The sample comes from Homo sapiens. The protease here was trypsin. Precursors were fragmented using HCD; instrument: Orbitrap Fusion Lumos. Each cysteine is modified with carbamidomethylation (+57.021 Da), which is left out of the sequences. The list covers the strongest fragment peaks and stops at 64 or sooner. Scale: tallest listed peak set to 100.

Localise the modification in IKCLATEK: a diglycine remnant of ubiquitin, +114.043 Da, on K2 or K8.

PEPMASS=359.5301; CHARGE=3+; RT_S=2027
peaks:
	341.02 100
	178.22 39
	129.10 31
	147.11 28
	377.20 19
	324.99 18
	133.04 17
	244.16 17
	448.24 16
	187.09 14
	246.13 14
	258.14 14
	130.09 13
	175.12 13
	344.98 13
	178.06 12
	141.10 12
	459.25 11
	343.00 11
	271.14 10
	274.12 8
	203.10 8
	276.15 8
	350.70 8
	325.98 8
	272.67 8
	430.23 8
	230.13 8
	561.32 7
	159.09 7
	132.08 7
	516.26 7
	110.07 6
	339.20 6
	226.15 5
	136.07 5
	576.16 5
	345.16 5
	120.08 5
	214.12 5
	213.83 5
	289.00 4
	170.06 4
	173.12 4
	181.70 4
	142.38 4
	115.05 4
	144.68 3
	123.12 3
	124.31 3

K2 is the modified position, so the peptide reads IK[GG]CLATEK. Placement on K2 fits y1+ at 147.11, y3+ at 377.20 and y4+ at 448.24; placement on K8 does not.

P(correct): 0.99
Fragment assignments:
| m/z | ion |
|---|---|
| 129.10 | y1-H2O+ |
| 147.11 | y1+ |
| 377.20 | y3+ |
| 133.04 | immonium C(cam) |
| 448.24 | y4+ |
| 258.14 | y2-H2O+ |
| 130.09 | y1-NH3+ |
| 276.15 | y2+ |
| 430.23 | y4-H2O+ |
| 561.32 | y5+ |
| 516.26 | b3+ |
| 339.20 | b2-NH3+ |
| 345.16 | internal CLA |